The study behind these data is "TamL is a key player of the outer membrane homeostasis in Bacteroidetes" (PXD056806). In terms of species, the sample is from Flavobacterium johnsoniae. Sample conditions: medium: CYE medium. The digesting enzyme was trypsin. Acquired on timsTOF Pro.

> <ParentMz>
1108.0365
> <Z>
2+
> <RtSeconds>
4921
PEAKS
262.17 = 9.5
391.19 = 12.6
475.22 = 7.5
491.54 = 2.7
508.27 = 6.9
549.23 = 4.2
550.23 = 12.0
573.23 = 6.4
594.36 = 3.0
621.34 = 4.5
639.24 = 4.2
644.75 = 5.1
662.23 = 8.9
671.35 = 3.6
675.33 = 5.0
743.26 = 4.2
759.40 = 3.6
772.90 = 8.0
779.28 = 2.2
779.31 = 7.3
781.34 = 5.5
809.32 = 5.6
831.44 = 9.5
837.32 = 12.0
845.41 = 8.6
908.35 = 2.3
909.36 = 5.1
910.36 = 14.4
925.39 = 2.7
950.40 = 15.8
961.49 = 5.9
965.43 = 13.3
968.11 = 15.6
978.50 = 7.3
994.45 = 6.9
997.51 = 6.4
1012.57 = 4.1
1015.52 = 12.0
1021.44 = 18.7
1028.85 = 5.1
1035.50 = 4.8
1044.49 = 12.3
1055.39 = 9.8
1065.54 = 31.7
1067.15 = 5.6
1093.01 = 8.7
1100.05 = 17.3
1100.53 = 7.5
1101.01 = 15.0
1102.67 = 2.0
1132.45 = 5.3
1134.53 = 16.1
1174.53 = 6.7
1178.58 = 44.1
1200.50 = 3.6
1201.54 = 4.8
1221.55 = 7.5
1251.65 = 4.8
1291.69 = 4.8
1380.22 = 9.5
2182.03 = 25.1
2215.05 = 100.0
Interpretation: GDYNVNNFIYGLSSYIGYR, probability 90%
Modifications: none; Calculated mass: 2214.0382 Da; Precursor error: +9.1 ppm; Backbone bonds with an ion: 6 of 18; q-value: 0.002; From protein: Outer membrane protein beta-barrel domain-containing protein (SAMN05444388_101116, A0A1M5FVW5); Protein positions: 299-317; Species: Flavobacterium johnsoniae; Neutral mass: 2214.058 Da; Order not fixed by the main ion series: G1-V5, N6-F8, G11-L12, Y15-R19
Matched peaks:
y9++ 508.27
b5 549.23
y5 671.35
y7 845.41
y9-H2O 997.51
y9 1015.52
y10 1178.58
y11 1291.69
precursor 2215.05